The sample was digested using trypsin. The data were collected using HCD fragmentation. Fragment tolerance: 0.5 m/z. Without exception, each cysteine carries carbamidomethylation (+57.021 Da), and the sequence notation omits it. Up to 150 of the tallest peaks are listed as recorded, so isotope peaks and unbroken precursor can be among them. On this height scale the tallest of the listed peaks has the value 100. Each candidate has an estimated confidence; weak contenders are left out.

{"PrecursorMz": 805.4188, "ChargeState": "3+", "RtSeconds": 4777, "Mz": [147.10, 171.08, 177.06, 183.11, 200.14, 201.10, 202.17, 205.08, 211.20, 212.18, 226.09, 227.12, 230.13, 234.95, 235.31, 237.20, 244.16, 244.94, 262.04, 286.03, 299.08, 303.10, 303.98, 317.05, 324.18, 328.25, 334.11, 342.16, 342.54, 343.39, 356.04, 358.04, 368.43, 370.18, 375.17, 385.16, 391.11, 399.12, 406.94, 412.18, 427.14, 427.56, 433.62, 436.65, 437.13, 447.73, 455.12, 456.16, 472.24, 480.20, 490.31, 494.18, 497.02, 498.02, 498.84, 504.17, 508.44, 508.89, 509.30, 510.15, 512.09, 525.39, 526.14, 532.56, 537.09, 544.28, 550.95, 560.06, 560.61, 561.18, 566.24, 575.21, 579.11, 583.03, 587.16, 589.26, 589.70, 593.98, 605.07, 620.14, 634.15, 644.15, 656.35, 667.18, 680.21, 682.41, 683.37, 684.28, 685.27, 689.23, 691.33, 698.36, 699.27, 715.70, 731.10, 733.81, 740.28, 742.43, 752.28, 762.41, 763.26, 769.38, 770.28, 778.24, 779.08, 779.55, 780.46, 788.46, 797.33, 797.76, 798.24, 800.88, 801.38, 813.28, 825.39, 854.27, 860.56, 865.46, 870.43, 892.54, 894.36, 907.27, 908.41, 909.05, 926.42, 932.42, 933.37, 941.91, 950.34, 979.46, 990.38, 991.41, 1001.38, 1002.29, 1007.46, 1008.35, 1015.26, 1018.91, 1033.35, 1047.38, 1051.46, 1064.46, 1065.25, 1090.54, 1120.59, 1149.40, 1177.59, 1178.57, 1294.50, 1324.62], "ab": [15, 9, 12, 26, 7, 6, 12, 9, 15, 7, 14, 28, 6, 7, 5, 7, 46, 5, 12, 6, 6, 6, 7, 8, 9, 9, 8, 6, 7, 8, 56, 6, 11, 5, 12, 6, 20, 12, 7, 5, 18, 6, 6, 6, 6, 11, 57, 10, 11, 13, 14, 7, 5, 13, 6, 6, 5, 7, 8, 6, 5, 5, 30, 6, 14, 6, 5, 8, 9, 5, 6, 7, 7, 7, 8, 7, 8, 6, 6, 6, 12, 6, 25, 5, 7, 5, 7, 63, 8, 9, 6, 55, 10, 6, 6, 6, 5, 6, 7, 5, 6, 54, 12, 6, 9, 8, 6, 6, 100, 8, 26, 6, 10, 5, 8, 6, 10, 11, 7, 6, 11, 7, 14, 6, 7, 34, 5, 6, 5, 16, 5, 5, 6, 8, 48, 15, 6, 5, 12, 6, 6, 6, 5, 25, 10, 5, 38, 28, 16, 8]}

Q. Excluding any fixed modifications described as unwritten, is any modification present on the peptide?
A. Negative.

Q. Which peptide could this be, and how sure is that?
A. LNDGHFIPILGFGTYAPEEVPK (0.99)

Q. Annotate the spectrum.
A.
ion	m/z
y1	147.10
y2	244.16
y4	472.24
y6	698.36
y7	769.38
y8	932.42
y9	1033.35
y10	1090.54
y12	1294.50
b6	684.28
b7	797.33
b7²⁺	399.12
b8	894.36
b8²⁺	447.73
b9	1007.46
b10	1120.59
b11	1177.59
b11²⁺	589.70
b12	1324.62
y2-H2O	226.09
y2-NH3	227.12
a2	200.14
a9	979.46
b6 13C	685.27
y6 13C	699.27
y7 13C	770.28
y8 13C	933.37
b9 13C	1008.35
b11 13C	1178.57